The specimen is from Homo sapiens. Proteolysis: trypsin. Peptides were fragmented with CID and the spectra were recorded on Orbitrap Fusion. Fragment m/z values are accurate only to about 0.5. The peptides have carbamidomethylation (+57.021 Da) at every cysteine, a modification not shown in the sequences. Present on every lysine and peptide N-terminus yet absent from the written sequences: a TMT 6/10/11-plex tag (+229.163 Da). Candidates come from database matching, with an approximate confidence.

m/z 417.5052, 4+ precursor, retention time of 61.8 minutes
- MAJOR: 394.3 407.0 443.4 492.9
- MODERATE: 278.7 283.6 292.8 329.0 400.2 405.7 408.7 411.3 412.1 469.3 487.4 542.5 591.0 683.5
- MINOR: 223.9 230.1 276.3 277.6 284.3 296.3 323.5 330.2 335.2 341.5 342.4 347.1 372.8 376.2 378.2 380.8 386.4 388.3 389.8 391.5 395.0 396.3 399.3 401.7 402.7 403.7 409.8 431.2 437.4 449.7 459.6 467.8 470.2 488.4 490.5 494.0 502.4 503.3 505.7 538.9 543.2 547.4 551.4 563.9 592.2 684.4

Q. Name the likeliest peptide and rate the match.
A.
- GISPVVSEHRK, 0.98

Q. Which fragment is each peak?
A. 376.2: y(1) +K; 443.4: y(5)++; 492.9: y(6)++ +V; 329.0: y(6)+++; 542.5: y(7)++ +V; 591.0: y(8)++ +P; 394.3: y(8)+++; 400.2: b(2) +GI; 487.4: b(3) +S; 292.8: b(4)++ +P; 683.5: b(5) +V; 469.3: b(3)-H2O; 470.2: b(3)-H2O iso1; 488.4: b(3) iso1; 684.4: b(5) iso1

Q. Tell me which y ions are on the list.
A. y1, y5, y6, y7 and y8.

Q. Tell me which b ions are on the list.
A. b2, b3, b4 and b5.

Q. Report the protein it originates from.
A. Ataxin-2 (ATXN2, Q99700), residues 782 to 792.

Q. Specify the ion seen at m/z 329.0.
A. Peak at m/z 329.0, assigned y(6)+++: the last 6 residues (VSEHRK), charge 3+.